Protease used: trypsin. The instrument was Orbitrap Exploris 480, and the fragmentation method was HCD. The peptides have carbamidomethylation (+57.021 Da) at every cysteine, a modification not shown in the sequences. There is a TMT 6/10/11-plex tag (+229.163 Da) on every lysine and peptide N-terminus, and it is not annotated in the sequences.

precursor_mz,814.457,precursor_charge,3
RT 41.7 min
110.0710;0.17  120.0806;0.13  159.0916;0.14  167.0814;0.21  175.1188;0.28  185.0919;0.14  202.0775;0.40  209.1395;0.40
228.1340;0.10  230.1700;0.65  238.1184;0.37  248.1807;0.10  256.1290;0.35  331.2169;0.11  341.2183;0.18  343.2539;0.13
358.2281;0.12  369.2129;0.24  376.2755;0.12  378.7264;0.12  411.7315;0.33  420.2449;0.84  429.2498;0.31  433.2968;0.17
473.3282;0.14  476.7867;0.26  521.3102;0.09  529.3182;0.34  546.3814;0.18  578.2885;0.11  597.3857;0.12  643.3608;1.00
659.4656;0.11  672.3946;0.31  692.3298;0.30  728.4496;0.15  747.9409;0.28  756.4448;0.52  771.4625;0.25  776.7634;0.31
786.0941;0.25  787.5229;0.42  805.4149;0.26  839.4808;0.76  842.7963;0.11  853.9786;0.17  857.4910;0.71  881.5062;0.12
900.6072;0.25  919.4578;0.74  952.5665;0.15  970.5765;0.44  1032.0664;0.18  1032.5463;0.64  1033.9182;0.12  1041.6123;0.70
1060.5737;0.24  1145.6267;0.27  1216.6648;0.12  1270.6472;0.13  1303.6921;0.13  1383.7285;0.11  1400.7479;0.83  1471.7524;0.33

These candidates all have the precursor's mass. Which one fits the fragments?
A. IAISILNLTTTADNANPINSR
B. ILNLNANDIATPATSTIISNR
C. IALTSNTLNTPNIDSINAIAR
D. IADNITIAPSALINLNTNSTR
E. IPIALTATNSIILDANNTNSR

IADNITIAPSALINLNTNSTR (D).

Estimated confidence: 99%
Peak identities: 167.0814: int(PS-H2O), 175.1188: y1+, 185.0919: int(PS), 228.1340: int(NI), 230.1700: cleaved tag, 238.1184: int(APS-H2O), 256.1290: int(APS), 341.2183: int(LIN), 343.2539: b1+, 369.2129: int(IAPS), 529.3182: b3+, 578.2885: y5+, 643.3608: b4+, 692.3298: y6+, 728.4496: a5+, 756.4448: b5+, 805.4149: y7+, 839.4808: b6-H2O+, 857.4910: b6+, 919.4578: y8+, 952.5665: b7-H2O+, 970.5765: b7+, 1032.5463: y9+, 1041.6123: b8+, 1145.6267: y10+, 1216.6648: y11+, 1303.6921: y12+, 1383.7285: y13-NH3+, 1400.7479: y13+